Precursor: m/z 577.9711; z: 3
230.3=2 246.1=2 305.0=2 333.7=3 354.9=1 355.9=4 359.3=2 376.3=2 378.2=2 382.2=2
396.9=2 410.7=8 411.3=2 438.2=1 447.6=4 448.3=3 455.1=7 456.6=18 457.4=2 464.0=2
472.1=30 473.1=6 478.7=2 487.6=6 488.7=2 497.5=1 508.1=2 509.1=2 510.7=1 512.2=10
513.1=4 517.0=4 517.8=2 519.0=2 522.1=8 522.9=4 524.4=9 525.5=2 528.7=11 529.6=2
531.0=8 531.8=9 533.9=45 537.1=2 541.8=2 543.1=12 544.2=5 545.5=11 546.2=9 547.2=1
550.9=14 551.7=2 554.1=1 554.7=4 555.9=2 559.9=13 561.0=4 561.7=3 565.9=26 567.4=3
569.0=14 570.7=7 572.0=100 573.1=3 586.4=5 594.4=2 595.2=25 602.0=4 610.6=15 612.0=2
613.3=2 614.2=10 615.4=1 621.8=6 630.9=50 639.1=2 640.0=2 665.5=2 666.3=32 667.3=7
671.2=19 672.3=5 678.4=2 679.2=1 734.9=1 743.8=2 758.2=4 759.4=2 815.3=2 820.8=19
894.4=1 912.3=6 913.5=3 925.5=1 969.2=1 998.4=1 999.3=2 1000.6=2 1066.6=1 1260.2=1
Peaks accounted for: 246.1 is y2, 456.6 is y10(2+), 472.1 is y4, 473.1 is y4 M+1, 478.7 is b10-18(2+), 487.6 is b10(2+), 512.2 is b4, 513.1 is b4 M+1, 531.8 is b11(2+), 533.9 is y12(2+), 543.1 is y5, 544.2 is y5 M+1, 550.9 is b12-18(2+), 559.9 is b12(2+), 572.0 is parent-18(3+), 595.2 is b13(2+), 610.6 is y14(2+), 614.2 is y6, 621.8 is b14-18(2+), 630.9 is b14(2+), 639.1 is y15(2+), 666.3 is b6, 667.3 is b6 M+1, 671.2 is y7, 672.3 is y7 M+1, 743.8 is b16(2+), 758.2 is y8, 815.3 is y9, 912.3 is y10, 913.5 is y10 M+1
Top candidate: [TMT6plex]-GPAGPGPGPGSGAAPEAR
Probability correct: 0.99
Formula: C71[13C]4H119N22[15N]O24
Calculated mass: 1730.8903 Da
Matched intensity: 65%
Cleavages seen: 11 of 17
Organism: Mus musculus
Precursor neutral mass: 1730.891 Da

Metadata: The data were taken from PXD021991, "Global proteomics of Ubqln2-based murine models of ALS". The study covers Homo sapiens and Mus musculus. Experimental condition: material: hippocampus; tmt channels: Ubqln2 knockout and wild type littermates mixed; method: TMT10-plex SPS-MS3, Orbitrap Fusion; fraction: 9. For digestion, trypsin was used. MS/MS fragmentation: CID. Fragment masses are of low resolution, good to about 0.5 m/z.